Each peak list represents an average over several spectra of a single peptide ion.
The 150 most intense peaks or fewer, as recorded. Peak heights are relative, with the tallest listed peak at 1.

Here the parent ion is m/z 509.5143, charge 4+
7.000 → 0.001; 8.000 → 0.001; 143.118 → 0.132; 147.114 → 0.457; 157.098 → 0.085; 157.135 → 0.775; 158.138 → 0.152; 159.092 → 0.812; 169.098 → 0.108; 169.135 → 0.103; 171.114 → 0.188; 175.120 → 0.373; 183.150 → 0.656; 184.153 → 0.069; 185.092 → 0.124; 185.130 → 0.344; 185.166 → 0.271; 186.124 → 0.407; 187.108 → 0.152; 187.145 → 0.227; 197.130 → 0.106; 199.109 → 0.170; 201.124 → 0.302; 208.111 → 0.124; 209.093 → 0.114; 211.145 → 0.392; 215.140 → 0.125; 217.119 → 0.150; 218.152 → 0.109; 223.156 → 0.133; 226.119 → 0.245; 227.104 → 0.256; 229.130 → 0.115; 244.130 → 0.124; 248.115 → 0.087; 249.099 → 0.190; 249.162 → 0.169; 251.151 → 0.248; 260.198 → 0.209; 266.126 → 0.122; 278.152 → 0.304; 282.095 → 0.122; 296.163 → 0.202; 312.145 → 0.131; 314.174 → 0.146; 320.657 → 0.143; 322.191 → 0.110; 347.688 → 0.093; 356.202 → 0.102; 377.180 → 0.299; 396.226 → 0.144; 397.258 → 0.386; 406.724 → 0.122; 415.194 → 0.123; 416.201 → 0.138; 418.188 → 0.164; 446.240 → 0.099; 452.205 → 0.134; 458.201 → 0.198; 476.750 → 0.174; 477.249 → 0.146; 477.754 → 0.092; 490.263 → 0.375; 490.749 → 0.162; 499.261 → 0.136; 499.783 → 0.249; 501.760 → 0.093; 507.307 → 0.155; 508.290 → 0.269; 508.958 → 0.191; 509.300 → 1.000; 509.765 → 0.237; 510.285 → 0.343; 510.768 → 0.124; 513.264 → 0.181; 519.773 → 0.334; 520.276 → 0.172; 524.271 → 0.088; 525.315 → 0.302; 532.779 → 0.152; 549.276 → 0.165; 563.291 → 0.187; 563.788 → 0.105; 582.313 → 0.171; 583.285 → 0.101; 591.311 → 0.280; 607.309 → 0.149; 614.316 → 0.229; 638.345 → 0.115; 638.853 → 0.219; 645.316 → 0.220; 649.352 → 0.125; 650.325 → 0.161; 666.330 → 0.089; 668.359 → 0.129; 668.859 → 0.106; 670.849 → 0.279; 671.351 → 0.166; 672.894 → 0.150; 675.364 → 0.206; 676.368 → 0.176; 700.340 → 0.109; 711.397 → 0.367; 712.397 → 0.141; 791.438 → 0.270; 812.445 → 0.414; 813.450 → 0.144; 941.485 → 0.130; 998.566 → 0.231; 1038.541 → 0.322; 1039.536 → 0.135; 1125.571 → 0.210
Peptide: (+43.01)-GKNDNKPLSPETWQHLK
ID confidence: 0.60
Alternatives: GKNDNK(+43.01)PLSPETWQHLK, 0.25; GK(+43.01)NDNKPLSPETWQHLK, 0.15
Too few site-determining ions to place the modification firmly.
Protein's organism: Escherichia coli
Peak annotations for the first candidate: 147.114 y1, 260.198 y2, 397.258 y3, 525.315 y4, 711.397 y5, 356.202 y5++, 812.445 y6, 406.724 y6++, 941.485 y7, 1038.541 y8, 519.773 y8++, 1125.571 y9, 563.291 y9++, 668.359 y11++, 229.130 b2, 458.201 b4, 700.340 b6, 499.261 b9++, 507.307 y4-H2O, 347.688 y5-NH3++, 490.749 b9-NH3++, 416.201 TWQ internal, 452.205 WQH internal, 524.271 PLSPE internal, 159.092 W immonium, 520.276 y8++ 13C, 563.788 y9++ 13C, 668.859 y11++ 13C, 712.397 y5 13C, 813.450 y6 13C, 1039.536 y8 13C

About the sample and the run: organism=Escherichia coli. Fragmentation was carried out by HCD.